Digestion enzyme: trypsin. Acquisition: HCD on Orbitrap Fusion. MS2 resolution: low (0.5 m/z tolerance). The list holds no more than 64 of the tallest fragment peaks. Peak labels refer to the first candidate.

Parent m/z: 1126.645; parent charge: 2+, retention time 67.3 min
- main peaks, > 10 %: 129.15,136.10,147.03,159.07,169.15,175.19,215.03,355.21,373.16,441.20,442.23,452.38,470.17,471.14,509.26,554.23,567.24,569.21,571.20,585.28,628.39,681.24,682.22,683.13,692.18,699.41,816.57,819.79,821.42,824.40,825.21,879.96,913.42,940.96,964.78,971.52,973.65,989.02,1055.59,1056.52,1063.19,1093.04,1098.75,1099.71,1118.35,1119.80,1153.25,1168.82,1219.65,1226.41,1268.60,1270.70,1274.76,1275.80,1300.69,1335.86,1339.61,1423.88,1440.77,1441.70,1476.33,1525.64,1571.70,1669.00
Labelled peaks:
  147.03 y1
  571.20 y5
  699.41 y6
  971.52 y9
  1226.41 y12
  1339.61 y13
  1525.64 y15
  355.21 b3
  470.17 b4
  585.28 b5
  913.42 b9
  129.15 y1-H2O
  681.24 y6-H2O
  567.24 b5-H2O
  628.39 a6
  471.14 b4 isotope
Best candidate: KLLDN(+0.98)AAADLAAISGQKPLITK (95%)
Modified residues: deamidation on N5 | Calculated monoisotopic mass: 2251.2787 Da | Backbone bonds with an ion: 10 of 21 | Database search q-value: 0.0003